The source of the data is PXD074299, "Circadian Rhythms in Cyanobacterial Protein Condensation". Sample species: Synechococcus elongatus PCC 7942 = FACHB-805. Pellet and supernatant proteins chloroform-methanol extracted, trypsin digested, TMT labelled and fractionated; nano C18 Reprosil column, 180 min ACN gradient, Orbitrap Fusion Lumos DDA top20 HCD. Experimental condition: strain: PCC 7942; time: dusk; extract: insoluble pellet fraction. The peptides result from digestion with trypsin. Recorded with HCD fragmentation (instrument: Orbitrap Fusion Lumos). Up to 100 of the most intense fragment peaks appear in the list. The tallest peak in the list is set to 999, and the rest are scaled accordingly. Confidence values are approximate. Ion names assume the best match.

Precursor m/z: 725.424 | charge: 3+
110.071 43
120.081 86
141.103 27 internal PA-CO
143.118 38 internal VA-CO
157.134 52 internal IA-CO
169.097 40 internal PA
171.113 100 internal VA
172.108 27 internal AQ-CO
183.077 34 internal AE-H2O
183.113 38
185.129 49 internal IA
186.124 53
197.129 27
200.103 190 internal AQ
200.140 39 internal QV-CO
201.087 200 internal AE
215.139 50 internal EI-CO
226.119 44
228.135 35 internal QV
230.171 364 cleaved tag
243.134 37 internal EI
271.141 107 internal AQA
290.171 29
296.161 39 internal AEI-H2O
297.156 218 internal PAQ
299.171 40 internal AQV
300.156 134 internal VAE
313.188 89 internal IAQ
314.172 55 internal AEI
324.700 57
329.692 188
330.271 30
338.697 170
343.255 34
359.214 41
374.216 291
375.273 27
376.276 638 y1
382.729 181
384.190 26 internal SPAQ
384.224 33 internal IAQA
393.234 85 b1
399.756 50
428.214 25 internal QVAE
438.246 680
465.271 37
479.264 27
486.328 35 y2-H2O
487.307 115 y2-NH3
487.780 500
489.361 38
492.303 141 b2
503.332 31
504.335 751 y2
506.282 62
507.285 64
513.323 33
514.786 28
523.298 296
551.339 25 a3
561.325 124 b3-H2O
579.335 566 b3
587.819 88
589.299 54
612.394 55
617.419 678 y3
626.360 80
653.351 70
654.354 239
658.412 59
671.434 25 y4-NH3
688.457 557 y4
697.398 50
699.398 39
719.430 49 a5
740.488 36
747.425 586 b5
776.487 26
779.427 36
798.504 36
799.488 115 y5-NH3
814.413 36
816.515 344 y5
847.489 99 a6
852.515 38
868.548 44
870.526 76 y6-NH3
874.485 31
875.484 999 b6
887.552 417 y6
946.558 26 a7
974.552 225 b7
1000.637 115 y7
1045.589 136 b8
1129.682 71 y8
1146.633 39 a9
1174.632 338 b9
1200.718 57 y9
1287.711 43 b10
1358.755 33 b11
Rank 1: [TMT6plex]-YVSPAQVAEIAQALQK[TMT6plex] 99%
Molecular formula: C93[13C]8H166N22[15N]2O28
Calculated monoisotopic mass: 2173.2512 Da
Bond coverage: 14 of 15
Order not shown by the fragments: P4-A5